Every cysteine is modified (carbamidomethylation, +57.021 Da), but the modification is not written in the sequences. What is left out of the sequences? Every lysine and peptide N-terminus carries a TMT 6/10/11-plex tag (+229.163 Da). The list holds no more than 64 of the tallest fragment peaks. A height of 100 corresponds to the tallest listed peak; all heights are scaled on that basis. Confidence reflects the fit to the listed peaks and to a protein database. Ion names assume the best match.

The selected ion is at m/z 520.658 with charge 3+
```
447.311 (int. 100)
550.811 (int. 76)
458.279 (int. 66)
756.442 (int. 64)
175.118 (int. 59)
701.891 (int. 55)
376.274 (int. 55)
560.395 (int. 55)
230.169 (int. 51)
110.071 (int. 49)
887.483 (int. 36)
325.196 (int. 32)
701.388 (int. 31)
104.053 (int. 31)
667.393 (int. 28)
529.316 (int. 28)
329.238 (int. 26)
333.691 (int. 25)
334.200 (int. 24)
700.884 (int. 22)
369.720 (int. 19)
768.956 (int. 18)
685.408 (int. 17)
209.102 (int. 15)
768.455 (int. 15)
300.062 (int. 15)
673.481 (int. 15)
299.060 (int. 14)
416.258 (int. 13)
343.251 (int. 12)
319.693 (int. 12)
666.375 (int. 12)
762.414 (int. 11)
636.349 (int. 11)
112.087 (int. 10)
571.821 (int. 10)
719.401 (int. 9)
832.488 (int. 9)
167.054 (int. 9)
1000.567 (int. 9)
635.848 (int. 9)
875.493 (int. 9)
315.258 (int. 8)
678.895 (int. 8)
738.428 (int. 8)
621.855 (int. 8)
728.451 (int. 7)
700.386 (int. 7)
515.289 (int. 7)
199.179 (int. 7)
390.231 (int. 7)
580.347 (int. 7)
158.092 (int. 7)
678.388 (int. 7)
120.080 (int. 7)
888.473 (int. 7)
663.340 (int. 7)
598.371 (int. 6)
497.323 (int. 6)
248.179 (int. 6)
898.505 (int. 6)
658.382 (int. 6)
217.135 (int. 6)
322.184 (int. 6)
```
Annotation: 376.27 y1 +K, 447.31 y2 +A, 560.40 y3 +I, 673.48 y4 +L, 329.24 b1 +V, 497.32 b3 +PA, 598.37 b4 +T, 685.41 b5 +S, 756.44 b6 +A, 887.48 b7 +M, 1000.57 b8 +L, 667.39 b5-18, 738.43 b6-18, 728.45 a6, 104.05 immonium M, 230.17 tag ion
Proposed peptide: VPATSAMLIAK 99%
Calculated mass: 1558.9522 Da; Cleavages seen: 9 of 10; Precursor neutral mass: 1558.952 Da; Order taken from the database: P2-A3

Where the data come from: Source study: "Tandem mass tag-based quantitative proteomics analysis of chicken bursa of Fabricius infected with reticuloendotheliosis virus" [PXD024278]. The sample was taken from Gallus gallus. Recorded for this sample: strain: specific-pathogen-free chicken; material: bursa of Fabricius; fraction: 5. Enzyme used for proteolysis: trypsin. Acquisition details: instrument Q Exactive Plus, fragmentation HCD.